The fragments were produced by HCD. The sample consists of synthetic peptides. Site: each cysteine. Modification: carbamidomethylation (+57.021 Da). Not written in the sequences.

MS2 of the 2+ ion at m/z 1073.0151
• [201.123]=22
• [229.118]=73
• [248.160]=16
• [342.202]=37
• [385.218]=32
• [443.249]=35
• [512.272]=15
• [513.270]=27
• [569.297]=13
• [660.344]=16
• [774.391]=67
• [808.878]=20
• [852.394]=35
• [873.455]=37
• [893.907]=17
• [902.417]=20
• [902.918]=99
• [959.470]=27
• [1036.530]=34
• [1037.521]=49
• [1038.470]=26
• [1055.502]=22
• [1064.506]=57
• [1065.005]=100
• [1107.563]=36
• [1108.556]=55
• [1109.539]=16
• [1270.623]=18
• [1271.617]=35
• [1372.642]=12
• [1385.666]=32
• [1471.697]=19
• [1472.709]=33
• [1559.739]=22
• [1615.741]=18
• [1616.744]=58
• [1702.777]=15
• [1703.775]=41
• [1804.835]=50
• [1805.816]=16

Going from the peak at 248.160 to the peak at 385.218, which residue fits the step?
Gap of 137.058 observed, consistent with residue mass 137.059 for histidine (H).

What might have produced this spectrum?
DLITSGSSNYAYVNFQHTK
Chance of being right: 0.99

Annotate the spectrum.
201.123 (a2) | 229.118 (b2) | 248.160 (y2) | 342.202 (b3) | 385.218 (y3) | 443.249 (b4) | 512.272 (b5-H2O) | 569.297 (b6-H2O) | 660.344 (y5) | 774.391 (y6) | 873.455 (y7) | 893.907 (y16-NH3 2+) | 902.417 (y16 2+) | 1038.470 (b10) | 1064.506 (prec-NH3 2+) | 1065.005 (prec-NH3 2+ M+1) | 1107.563 (y9) | 1270.623 (y10) | 1471.697 (y12) | 1472.709 (y12 M+1) | 1615.741 (y14) | 1702.777 (y15)

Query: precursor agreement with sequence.
m/z (calc) = 1073.0160; error = -0.8 ppm.

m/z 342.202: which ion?
m/z 342.202 represents b3, namely the first 3 residues (DLI), charge 1+.

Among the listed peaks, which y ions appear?
y2, y3, y5, y6, y7, y9, y10, y12, y14, y15 and y16.

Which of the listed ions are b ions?
b2, b3, b4 and b10.